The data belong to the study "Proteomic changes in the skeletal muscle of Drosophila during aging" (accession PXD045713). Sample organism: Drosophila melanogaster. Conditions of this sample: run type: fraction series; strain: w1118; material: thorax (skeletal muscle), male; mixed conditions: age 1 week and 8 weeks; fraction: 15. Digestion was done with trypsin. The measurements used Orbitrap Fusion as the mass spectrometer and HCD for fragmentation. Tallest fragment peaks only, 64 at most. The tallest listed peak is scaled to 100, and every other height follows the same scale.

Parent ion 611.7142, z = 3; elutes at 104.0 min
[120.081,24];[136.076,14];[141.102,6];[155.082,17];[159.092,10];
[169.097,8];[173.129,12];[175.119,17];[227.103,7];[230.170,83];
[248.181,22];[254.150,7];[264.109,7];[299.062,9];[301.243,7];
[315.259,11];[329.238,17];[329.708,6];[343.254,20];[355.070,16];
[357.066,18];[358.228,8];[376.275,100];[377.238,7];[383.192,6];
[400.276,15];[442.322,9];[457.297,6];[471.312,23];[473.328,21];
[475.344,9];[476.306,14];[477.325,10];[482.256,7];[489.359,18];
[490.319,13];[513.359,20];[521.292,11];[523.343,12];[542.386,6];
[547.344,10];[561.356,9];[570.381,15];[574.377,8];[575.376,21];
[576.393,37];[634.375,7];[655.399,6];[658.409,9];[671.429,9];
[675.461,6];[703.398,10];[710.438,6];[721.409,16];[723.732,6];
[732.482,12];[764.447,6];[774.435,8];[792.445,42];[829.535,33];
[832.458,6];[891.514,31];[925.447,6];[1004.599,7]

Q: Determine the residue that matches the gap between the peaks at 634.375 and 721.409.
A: The gap equals 87.034 and corresponds to serine (S), which has a residue mass of 87.032.

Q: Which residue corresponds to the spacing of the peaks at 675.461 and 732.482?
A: The gap amounts to 57.021; the matching residue is glycine (G) at residue mass 57.021.

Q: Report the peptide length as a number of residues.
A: 13 residues.

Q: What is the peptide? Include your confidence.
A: [+229.1629]-QYISAVIPGVSIK[+229.1629], secure

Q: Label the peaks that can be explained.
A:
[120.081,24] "unassigned";[136.076,14] "imm. Y";[141.102,6] "unassigned";[155.082,17] "unassigned";[159.092,10] "unassigned";
[169.097,8] "unassigned";[173.129,12] "unassigned";[175.119,17] "unassigned";[227.103,7] "unassigned";[230.170,83] "cleaved tag";
[248.181,22] "unassigned";[254.150,7] "int(PGV)";[264.109,7] "unassigned";[299.062,9] "unassigned";[301.243,7] "unassigned";
[315.259,11] "unassigned";[329.238,17] "unassigned";[329.708,6] "unassigned";[343.254,20] "unassigned";[355.070,16] "unassigned";
[357.066,18] "unassigned";[358.228,8] "b1";[376.275,100] "y1";[377.238,7] "unassigned";[383.192,6] "unassigned";
[400.276,15] "unassigned";[442.322,9] "unassigned";[457.297,6] "unassigned";[471.312,23] "unassigned";[473.328,21] "unassigned";
[475.344,9] "unassigned";[476.306,14] "unassigned";[477.325,10] "unassigned";[482.256,7] "unassigned";[489.359,18] "y2";
[490.319,13] "unassigned";[513.359,20] "unassigned";[521.292,11] "b2";[523.343,12] "unassigned";[542.386,6] "unassigned";
[547.344,10] "unassigned";[561.356,9] "unassigned";[570.381,15] "unassigned";[574.377,8] "unassigned";[575.376,21] "unassigned";
[576.393,37] "y3";[634.375,7] "b3";[655.399,6] "unassigned";[658.409,9] "unassigned";[671.429,9] "unassigned";
[675.461,6] "y4";[703.398,10] "b4-H2O";[710.438,6] "unassigned";[721.409,16] "b4";[723.732,6] "unassigned";
[732.482,12] "y5";[764.447,6] "a5";[774.435,8] "b5-H2O";[792.445,42] "b5";[829.535,33] "y6";
[832.458,6] "unassigned";[891.514,31] "b6";[925.447,6] "unassigned";[1004.599,7] "b7"

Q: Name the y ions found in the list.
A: y1, y2, y3, y4, y5 and y6.